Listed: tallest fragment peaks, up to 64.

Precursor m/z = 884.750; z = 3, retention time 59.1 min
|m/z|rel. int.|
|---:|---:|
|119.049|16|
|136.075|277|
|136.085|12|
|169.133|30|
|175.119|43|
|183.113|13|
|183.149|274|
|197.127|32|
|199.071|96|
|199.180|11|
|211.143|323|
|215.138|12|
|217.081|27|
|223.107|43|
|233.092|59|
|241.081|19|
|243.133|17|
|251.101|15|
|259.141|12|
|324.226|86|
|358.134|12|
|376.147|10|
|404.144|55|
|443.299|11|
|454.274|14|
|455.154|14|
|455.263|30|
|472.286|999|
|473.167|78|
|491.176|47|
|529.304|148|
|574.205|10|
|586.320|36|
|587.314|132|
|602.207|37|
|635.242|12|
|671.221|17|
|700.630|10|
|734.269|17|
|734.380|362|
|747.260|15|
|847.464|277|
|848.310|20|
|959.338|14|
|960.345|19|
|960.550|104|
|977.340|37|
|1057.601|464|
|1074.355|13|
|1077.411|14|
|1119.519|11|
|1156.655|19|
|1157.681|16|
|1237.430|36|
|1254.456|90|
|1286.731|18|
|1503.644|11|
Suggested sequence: (pyro)-QEYSENNENYIEVPLIFDPVTR
P(correct): 0.99
PTMs: cyclisation to pyroglutamate on the N-terminus
Elemental formula: C119H174N28O41
Calculated mass: 2651.2391 Da
Intensity explained: 94%
Bond coverage: 13 of 21
Protein's organism: Homo sapiens
Observed mass: 2651.228 Da
Stretches of unproven order: Q1-E2, E5-N7, N9-Y10, I11-V13, P19-T21
Peaks accounted for:
mz,ion
136.08,imm(Y)
169.13,int(VP-CO)
175.12,y1
183.15,int(PL-CO)
197.13,int(VP)
199.07,int(SE-H2O)
211.14,int(PL)
215.14,int(IE-CO)
217.08,int(SE)
223.11,int(YS-CO)
233.09,int(YS-H2O)
241.08,b2
243.13,int(IE)
251.10,int(YS)
259.14,y2-NH3
324.23,int(PLI)
358.13,int(ENN)
376.15,a3
404.14,b3
454.27,y4-H2O
455.26,y4-NH3
472.29,y4
473.17,b4-H2O
491.18,b4
529.30,y9^2
586.32,int(PLIFD)
587.31,y5
602.21,b5-H2O
734.38,y6
847.46,y7
848.31,b7
959.34,b8-H2O
960.55,y8
977.34,b8
1057.60,y9
1074.36,b9-NH3
1237.43,b10-NH3
1254.46,b10

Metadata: Biological source: Homo sapiens. Digestion was done with trypsin. Fragmentation = HCD.